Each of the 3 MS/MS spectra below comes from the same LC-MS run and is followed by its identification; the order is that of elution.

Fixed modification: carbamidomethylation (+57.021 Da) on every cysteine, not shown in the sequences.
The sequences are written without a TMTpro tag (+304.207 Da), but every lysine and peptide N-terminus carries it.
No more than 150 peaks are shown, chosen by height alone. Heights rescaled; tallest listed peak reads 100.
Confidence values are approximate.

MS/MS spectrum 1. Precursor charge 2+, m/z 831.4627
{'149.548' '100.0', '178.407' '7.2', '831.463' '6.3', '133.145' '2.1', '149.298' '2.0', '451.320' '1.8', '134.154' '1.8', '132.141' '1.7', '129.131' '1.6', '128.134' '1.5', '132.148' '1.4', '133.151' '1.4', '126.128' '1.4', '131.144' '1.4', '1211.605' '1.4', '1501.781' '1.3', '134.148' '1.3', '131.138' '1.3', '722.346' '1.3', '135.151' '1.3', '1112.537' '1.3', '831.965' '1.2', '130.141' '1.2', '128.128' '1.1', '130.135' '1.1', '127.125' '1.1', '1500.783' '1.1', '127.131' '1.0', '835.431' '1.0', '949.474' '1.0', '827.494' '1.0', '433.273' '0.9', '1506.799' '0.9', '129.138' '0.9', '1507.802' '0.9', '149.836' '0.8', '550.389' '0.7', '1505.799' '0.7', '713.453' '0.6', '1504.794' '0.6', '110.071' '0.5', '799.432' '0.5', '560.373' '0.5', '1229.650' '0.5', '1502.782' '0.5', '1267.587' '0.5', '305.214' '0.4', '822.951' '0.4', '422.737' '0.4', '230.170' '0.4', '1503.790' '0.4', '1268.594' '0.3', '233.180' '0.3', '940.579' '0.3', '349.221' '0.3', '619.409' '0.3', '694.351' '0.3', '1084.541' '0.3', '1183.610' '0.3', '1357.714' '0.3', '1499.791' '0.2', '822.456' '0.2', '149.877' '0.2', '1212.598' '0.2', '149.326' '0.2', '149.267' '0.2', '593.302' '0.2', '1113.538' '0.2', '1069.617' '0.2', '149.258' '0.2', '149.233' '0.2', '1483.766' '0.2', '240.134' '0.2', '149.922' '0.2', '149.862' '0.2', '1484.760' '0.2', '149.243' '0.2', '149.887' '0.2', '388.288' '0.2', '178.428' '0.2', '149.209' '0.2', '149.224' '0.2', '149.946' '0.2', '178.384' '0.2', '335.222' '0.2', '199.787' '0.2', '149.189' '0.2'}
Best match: QCEINYVK (confidence 0.90)
Precursor mass error: +0.3 ppm
Stretches of unproven order: none
Fragment assignments: 831.463 p++ | 133.145 tag reporter | 451.320 y1 | 134.154 tag reporter | 132.141 tag reporter | 129.131 tag reporter | 128.134 tag reporter | 132.148 tag reporter | 133.151 tag reporter | 126.128 tag reporter | 131.144 tag reporter | 1211.605 b7 | 134.148 tag reporter | 131.138 tag reporter | 722.346 b3 | 135.151 tag reporter | 1112.537 b6 | 831.965 p++ M+1 | 130.141 tag reporter | 128.128 tag reporter | 130.135 tag reporter | 127.125 tag reporter | 127.131 tag reporter | 835.431 b4 | 949.474 b5 | 827.494 y4 | 433.273 b1 | 129.138 tag reporter | 550.389 y2 | 713.453 y3 | 1229.650 y7 | 305.214 tag ion | 822.951 p-NH3++ | 940.579 y5 | 694.351 a3 | 1084.541 a6 | 1183.610 a7 | 822.456 p-H2O++ | 1212.598 b7 M+1 | 593.302 b2 | 1113.538 b6 M+1 | 1069.617 y6

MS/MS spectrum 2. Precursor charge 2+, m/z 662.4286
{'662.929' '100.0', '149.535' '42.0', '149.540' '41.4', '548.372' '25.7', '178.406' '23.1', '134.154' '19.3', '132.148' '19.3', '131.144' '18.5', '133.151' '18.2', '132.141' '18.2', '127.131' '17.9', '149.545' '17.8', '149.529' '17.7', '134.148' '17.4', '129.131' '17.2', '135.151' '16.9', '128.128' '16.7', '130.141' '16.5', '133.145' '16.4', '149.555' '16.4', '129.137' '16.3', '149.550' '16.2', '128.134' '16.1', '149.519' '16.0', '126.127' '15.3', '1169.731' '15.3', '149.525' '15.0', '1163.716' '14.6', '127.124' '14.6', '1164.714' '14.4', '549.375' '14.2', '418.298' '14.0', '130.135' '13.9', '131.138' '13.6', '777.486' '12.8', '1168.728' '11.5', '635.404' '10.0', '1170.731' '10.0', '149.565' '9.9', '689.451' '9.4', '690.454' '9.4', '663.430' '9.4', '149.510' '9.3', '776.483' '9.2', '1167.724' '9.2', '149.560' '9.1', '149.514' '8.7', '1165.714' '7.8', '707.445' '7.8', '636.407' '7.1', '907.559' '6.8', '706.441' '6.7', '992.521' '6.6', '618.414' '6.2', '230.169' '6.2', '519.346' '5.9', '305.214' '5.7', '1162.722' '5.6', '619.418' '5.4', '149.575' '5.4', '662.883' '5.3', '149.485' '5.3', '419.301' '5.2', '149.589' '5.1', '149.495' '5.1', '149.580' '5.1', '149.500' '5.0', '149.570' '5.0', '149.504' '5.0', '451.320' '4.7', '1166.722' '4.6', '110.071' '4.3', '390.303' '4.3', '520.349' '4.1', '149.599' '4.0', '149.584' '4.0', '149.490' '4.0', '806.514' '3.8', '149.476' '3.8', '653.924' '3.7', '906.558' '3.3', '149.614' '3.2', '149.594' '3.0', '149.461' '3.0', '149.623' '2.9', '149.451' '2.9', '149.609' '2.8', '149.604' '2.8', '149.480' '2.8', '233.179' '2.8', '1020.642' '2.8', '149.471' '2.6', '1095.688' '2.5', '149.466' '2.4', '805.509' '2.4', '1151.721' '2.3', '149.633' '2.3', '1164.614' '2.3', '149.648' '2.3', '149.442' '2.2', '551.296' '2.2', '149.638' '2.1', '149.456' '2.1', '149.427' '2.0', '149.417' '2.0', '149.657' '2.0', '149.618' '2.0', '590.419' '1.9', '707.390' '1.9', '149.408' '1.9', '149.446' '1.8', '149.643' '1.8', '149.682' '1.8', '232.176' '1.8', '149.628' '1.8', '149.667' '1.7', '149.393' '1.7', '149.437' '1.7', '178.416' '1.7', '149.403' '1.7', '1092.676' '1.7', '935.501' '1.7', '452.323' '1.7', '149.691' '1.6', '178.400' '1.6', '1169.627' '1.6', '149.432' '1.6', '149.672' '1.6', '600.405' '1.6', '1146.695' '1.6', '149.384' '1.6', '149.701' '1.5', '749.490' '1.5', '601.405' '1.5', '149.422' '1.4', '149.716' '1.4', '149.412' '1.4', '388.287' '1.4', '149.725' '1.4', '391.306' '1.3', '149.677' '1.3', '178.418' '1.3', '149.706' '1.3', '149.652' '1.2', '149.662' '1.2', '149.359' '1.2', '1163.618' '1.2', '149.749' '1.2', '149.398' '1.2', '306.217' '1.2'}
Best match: LTVASPK (confidence 0.99)
Precursor mass error: +0.6 ppm
Stretches of unproven order: none
Fragment assignments: 548.372 y2 | 134.154 tag reporter | 132.148 tag reporter | 131.144 tag reporter | 133.151 tag reporter | 132.141 tag reporter | 127.131 tag reporter | 134.148 tag reporter | 129.131 tag reporter | 135.151 tag reporter | 128.128 tag reporter | 130.141 tag reporter | 133.145 tag reporter | 129.137 tag reporter | 128.134 tag reporter | 126.127 tag reporter | 127.124 tag reporter | 549.375 y2 M+1 | 418.298 b1 | 130.135 tag reporter | 131.138 tag reporter | 635.404 y3 | 689.451 b4 | 776.483 b5 | 636.407 y3 M+1 | 706.441 y4 | 618.414 b3 | 519.346 b2 | 305.214 tag ion | 419.301 b1 M+1 | 451.320 y1 | 390.303 a1 | 520.349 b2 M+1 | 906.558 y6 | 805.509 y5 | 590.419 a3 | 452.323 y1 M+1 | 600.405 b3-H2O | 391.306 a1 M+1 | 306.217 tag ion M+1

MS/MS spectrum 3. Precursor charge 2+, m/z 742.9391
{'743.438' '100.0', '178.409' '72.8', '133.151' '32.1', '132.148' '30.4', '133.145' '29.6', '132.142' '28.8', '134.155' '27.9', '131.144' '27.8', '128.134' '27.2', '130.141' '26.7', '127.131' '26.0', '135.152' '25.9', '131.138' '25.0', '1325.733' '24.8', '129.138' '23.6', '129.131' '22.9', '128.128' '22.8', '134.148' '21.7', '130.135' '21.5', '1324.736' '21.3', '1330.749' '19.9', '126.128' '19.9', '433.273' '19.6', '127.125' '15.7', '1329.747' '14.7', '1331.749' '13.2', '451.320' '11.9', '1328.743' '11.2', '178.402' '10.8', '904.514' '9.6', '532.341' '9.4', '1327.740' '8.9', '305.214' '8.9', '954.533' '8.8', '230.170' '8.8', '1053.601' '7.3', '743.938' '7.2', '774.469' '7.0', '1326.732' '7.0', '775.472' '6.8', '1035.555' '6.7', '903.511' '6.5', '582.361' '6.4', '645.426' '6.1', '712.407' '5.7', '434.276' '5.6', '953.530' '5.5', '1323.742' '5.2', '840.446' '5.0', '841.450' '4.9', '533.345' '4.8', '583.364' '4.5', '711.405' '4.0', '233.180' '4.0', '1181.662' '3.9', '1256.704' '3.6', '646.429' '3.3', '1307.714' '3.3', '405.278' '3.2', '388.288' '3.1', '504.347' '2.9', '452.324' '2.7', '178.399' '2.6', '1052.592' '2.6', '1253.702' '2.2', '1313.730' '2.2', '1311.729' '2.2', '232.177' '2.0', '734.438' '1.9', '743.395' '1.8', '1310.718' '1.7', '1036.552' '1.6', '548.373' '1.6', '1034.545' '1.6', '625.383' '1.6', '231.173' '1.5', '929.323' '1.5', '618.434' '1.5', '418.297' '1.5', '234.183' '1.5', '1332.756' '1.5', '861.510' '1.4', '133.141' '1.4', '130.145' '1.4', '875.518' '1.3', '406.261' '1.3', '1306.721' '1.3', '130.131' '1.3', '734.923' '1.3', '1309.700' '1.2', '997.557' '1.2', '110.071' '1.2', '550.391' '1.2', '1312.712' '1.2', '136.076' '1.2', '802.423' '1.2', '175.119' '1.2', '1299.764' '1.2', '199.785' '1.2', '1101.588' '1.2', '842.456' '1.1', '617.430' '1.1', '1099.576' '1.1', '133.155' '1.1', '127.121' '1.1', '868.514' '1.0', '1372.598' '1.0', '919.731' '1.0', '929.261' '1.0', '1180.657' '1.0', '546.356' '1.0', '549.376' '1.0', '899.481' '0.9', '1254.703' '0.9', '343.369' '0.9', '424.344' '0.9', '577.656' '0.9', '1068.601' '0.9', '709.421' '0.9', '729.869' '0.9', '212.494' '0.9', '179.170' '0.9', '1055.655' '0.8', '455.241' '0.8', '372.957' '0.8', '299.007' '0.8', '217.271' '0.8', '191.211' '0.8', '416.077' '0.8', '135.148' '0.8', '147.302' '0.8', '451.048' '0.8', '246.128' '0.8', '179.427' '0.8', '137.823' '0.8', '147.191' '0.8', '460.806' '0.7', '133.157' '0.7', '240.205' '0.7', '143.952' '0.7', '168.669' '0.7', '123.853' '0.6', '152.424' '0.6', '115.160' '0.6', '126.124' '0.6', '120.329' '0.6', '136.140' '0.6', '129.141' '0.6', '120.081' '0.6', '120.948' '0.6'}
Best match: QVLEEMK (confidence 0.99)
Precursor mass error: +4.8 ppm
Stretches of unproven order: none
Fragment assignments: 133.151 tag reporter | 132.148 tag reporter | 133.145 tag reporter | 132.142 tag reporter | 134.155 tag reporter | 131.144 tag reporter | 128.134 tag reporter | 130.141 tag reporter | 127.131 tag reporter | 135.152 tag reporter | 131.138 tag reporter | 129.138 tag reporter | 129.131 tag reporter | 128.128 tag reporter | 134.148 tag reporter | 130.135 tag reporter | 126.128 tag reporter | 433.273 b1 | 127.125 tag reporter | 451.320 y1 | 532.341 b2 | 305.214 tag ion | 774.469 b4 | 775.472 b4 M+1 | 903.511 b5 | 582.361 y2 | 645.426 b3 | 434.276 b1 M+1 | 953.530 y5 | 840.446 y4 | 841.450 y4 M+1 | 533.345 b2 M+1 | 583.364 y2 M+1 | 711.405 y3 | 646.429 b3 M+1 | 405.278 a1 | 504.347 a2 | 452.324 y1 M+1 | 1052.592 y6 | 1034.545 b6 | 133.141 tag reporter | 130.145 tag reporter | 875.518 a5 | 130.131 tag reporter | 842.456 y4 M+2 | 617.430 a3 | 133.155 tag reporter | 127.121 tag reporter | 135.148 tag reporter | 133.157 tag reporter | 126.124 tag reporter | 129.141 tag reporter

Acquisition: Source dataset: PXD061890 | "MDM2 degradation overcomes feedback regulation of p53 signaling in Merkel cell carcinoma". This one is from Homo sapiens. The protein sample was treated with trypsin for digestion. Peptides were fragmented with HCD and the spectra were recorded on Orbitrap Fusion Lumos.